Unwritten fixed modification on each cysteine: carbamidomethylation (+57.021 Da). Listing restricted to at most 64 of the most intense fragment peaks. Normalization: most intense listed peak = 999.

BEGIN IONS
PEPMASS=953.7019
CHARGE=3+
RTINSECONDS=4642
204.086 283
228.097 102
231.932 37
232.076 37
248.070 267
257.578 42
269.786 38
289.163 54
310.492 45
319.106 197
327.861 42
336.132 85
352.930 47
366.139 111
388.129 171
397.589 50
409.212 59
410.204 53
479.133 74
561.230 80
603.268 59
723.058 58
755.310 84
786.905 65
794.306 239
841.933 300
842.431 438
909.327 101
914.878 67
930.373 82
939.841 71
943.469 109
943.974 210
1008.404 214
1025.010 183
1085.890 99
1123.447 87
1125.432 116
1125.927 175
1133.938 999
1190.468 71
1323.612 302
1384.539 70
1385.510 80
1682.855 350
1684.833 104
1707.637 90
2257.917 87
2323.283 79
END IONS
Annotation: 248.07 -> b2, 289.16 -> y2, 319.11 -> b3, 479.13 -> b4, 561.23 -> int PGYAGD, 794.31 -> y6, 909.33 -> y7, 939.84 -> y16++, 1008.40 -> y8, 1123.45 -> y9, 1125.43 -> y20-NH3++, 1125.93 -> y20-NH3++ 13C, 1133.94 -> y20++, 1190.47 -> y21++
Best hit: SCACLPGYAGDGHQCTDVDECSENR at M+1
Assignment confidence: 90%
Share of listed intensity explained: 40%
Cleavages seen: 10 of 24
From protein: Nidogen-2 (NID2, Q14112)
Protein's organism: Homo sapiens
Measured neutral mass: 2858.084 Da (M+1 peak)
Order not fixed by the main ion series: S1-C2, P6-A9, G10-T16, E20-E23, N24-R25

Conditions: In terms of species, the sample is from Homo sapiens. The sample: material: omental adipose tissue; method: label-free, Q Exactive. Dissociation method: HCD.